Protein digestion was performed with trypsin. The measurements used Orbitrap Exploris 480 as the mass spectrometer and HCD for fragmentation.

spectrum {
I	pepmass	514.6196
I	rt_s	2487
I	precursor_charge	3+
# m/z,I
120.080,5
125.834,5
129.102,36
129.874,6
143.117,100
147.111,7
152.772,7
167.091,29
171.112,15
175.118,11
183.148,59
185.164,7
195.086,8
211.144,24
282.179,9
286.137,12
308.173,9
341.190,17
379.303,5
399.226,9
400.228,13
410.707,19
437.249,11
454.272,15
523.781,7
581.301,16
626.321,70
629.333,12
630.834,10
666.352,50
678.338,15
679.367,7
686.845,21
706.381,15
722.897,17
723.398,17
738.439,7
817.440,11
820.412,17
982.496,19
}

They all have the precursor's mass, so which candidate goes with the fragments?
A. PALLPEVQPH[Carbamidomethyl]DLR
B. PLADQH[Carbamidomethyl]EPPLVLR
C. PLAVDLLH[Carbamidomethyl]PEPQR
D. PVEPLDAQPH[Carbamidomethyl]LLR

C.

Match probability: 0.90
Peak annotations: 143.117 (internal AV-CO) | 171.112 (internal AV) | 175.118 (y1) | 183.148 (a2) | 211.144 (b2) | 282.179 (b3) | 286.137 (internal AVD) | 308.173 (internal LH[Carbamidomethyl]) | 400.228 (y3) | 410.707 (y6²⁺) | 523.781 (y8²⁺) | 581.301 (y9²⁺) | 626.321 (y5) | 630.834 (y10²⁺) | 666.352 (y11²⁺) | 722.897 (y12²⁺) | 723.398 (y12²⁺+i) | 820.412 (y6)